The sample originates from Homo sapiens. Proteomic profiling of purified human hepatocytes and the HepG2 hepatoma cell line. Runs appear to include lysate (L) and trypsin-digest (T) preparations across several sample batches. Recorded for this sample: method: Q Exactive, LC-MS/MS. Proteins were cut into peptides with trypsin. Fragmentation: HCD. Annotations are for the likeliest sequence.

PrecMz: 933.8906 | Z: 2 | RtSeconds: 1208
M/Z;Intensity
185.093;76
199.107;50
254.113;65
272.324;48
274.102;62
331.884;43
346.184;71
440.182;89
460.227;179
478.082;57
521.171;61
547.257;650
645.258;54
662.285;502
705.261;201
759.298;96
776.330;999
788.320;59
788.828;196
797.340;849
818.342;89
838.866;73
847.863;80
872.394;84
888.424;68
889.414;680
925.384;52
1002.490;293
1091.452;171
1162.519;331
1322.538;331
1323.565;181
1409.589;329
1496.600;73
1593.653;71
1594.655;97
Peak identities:
mz,ion
776.33,y7
797.34,y14++
889.41,y8
547.26,y5
662.29,y6
1322.54,y11
1162.52,y10
1409.59,y12
1002.49,y9
705.26,b7
788.83,y14-NH3++
460.23,y4
1091.45,b10
1594.66,y14 M+1
759.30,y7-NH3
440.18,b5-H2O
872.39,y8-NH3
847.86,y15++
185.09,internal PS
838.87,y15-H2O++
1496.60,y13
346.18,y3
1593.65,y14
274.10,b3
788.32,y14-H2O++
645.26,y6-NH3
925.38,p-NH3++
199.11,internal TP
Call: GDTPSSC(cam)C(cam)IINN(deam)SNGNR - highly likely
PTMs: carbamidomethylation on C7, carbamidomethylation on C8 and deamidation on N12; Chemical formula: C70H115N25O31S2; Calculated mass: 1865.7632 Da; Bond coverage: 13 of 16; Species: Homo sapiens; Precursor neutral mass: 1865.767 Da; Stretches of unproven order: G1-D2, G15-R17